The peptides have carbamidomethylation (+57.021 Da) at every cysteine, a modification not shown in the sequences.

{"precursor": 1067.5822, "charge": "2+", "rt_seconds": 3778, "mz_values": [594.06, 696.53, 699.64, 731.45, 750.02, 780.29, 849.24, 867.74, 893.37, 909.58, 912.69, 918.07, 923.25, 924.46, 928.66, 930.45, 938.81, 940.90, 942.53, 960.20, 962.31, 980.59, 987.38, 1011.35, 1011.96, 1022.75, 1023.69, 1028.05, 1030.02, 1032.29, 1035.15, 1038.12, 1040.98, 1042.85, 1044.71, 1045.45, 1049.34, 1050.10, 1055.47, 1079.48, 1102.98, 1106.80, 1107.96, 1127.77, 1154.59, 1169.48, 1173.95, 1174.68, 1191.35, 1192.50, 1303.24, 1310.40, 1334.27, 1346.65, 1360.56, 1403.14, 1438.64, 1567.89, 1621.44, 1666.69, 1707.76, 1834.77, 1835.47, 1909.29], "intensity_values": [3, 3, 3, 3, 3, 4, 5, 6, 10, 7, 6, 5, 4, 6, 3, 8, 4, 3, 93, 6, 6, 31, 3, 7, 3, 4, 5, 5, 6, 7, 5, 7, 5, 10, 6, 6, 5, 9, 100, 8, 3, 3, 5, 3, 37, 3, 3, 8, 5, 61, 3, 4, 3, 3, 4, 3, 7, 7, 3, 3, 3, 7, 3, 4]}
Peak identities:
ion	m/z
b_7+	696.53
y_7+	731.45
y_9-H2O+	924.46
y_9+	942.53
b_11+	980.59
y_10+	1055.47
b_12+	1079.48
y_11+	1154.59
b_13-H2O+	1174.68
b_13+	1192.50
y_15+	1438.64
y_16+	1567.89
y_17+	1666.69
Likeliest peptide: SVIPAVEGGGIVIPNPNPLSGF
ID confidence: very likely, 90%
Mods: none
Molecular formula: C98H156N24O29
Theoretical neutral mass: 2133.1470 Da
Precursor error: +1.3 ppm
Explained intensity: 61%
Backbone bonds with an ion: 7 of 21
Neutral mass: 2133.150 Da

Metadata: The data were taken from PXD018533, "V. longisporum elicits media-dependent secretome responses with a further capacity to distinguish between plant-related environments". Sample: Verticillium longisporum. The sample: strain: Vl43; material: culture supernatant (exoproteome); medium: simulated xylem medium; time: 4 days in test medium after 4 days pre-culture. The protease used was trypsin. The peptide ions were fragmented by CID; the mass spectrometer was LTQ Orbitrap Velos. MS2 resolution: low (0.5 m/z tolerance).